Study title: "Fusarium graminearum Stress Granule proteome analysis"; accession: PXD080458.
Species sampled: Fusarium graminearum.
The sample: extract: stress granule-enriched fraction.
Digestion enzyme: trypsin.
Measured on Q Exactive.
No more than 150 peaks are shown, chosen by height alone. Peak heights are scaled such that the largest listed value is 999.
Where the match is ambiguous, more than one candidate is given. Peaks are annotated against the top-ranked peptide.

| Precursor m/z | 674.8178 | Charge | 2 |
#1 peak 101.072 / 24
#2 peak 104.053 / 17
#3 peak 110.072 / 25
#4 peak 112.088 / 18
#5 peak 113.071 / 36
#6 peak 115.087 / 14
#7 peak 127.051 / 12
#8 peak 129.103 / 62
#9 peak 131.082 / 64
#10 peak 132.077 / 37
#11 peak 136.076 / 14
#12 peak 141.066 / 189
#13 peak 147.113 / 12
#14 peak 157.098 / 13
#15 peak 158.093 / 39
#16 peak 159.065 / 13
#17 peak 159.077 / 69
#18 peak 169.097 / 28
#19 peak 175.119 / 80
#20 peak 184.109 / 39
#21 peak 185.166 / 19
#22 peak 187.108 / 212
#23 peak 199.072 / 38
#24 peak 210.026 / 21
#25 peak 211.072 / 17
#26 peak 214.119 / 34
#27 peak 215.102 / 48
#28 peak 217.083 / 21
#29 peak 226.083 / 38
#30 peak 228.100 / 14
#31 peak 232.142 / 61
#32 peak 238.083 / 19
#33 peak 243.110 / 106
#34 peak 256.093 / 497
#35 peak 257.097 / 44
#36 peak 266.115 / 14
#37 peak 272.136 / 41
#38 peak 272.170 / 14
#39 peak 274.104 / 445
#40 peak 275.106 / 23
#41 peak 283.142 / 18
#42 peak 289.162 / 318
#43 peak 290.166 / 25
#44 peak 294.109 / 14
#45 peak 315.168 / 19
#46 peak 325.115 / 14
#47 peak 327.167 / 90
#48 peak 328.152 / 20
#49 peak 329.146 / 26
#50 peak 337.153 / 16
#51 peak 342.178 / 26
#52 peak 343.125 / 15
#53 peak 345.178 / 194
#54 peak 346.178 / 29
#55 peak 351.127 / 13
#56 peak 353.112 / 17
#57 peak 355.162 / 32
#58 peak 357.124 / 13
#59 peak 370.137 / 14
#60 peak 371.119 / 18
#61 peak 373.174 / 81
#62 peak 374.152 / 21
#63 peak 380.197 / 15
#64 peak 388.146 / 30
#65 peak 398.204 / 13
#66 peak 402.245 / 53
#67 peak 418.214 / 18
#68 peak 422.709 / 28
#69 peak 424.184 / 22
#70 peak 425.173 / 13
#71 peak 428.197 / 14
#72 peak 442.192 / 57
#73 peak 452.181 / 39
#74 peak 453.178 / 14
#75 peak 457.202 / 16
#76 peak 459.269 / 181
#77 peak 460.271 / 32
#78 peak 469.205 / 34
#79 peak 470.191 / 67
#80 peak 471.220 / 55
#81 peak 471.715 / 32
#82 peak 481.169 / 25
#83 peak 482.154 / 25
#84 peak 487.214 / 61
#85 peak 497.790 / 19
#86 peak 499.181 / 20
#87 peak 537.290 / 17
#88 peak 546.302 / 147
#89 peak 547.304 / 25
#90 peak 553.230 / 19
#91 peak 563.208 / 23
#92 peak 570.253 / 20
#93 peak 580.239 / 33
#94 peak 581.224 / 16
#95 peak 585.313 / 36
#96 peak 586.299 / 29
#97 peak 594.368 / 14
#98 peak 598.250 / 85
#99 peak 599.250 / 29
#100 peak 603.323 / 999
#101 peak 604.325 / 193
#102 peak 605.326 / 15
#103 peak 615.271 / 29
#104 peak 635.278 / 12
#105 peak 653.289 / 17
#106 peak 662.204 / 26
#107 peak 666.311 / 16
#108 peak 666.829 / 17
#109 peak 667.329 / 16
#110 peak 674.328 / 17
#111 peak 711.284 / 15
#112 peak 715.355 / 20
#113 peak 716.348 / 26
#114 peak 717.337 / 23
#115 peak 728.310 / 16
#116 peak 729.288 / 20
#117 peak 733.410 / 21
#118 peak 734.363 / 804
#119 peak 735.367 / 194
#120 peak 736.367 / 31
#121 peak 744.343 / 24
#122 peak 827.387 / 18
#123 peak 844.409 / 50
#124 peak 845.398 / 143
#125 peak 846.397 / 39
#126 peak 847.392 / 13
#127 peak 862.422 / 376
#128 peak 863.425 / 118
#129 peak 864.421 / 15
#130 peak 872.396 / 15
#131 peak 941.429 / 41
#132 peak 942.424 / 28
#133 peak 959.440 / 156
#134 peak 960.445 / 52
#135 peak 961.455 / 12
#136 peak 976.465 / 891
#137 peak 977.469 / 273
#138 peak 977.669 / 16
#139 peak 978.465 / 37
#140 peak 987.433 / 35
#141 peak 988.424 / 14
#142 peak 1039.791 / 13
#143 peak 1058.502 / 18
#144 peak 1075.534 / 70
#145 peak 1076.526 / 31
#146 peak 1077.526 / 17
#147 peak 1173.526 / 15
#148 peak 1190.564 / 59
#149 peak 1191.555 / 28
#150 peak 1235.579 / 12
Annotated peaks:
* 101.072 = Imm-Q
* 104.053 = Imm-M
* 112.088 = Imm-R-NH3
* 131.082 = a2
* 141.066 = b2-H2O
* 158.093 = y1-NH3
* 159.077 = b2
* 175.119 = y1
* 187.108 = int(DV-CO)
* 199.072 = int(TD-H2O)
* 214.119 = int(VN)
* 215.102 = int(DV)
* 217.083 = int(TD)
* 232.142 = y2
* 243.110 = int(NQ)
* 256.093 = b3-H2O
* 257.097 = b3-H2O iso1
* 272.136 = y3-NH3
* 274.104 = b3
* 275.106 = b3 iso1
* 289.162 = y3
* 290.166 = y3 iso1
* 315.168 = int(GSGI)
* 329.146 = int(DVN)
* 342.178 = int(VNQ)
* 345.178 = a4
* 346.178 = a4 iso1
* 355.162 = b4-H2O
* 373.174 = b4
* 374.152 = int(NQM)
* 402.245 = y4
* 422.709 = y9-H2O 2+
* 457.202 = int(DVNQ)
* 459.269 = y5
* 460.271 = y5 iso1
* 469.205 = b5-H2O
* 470.191 = b5-NH3
* 487.214 = b5
* 546.302 = y6
* 547.304 = y6 iso1
* 585.313 = y7-H2O
* 586.299 = y7-NH3
* 598.250 = b6-NH3
* 599.250 = b6-NH3 iso1
* 603.323 = y7
* 604.325 = y7 iso1
* 605.326 = y7 iso2
* 615.271 = b6
* 666.311 = precursor-NH3 2+
* 716.348 = y8-H2O
* 717.337 = y8-NH3
* 728.310 = b7-H2O
* 729.288 = b7-NH3
* 734.363 = y8
* 735.367 = y8 iso1
* 736.367 = y8 iso2
* 844.409 = y9-H2O
* 845.398 = y9-NH3
* 846.397 = y9-NH3 iso1
* 862.422 = y9
* 863.425 = y9 iso1
* 864.421 = y9 iso2
* 959.440 = y10-NH3
* 960.445 = y10-NH3 iso1
* 961.455 = y10-NH3 iso2
* 976.465 = y10
* 977.469 = y10 iso1
* 978.465 = y10 iso2
* 1058.502 = y11-NH3
* 1075.534 = y11
* 1173.526 = y12-NH3
* 1190.564 = y12
Rank 1: GTDVNQMGSGIGGR - 99%
Modified residues: none; Chemical formula: C52H89N19O21S; Error: +0.7 ppm; Backbone bonds with an ion: 12 of 13; Species: Gibberella zeae; Observed mass: 1347.621 Da; Stretches of unproven order: G1-T2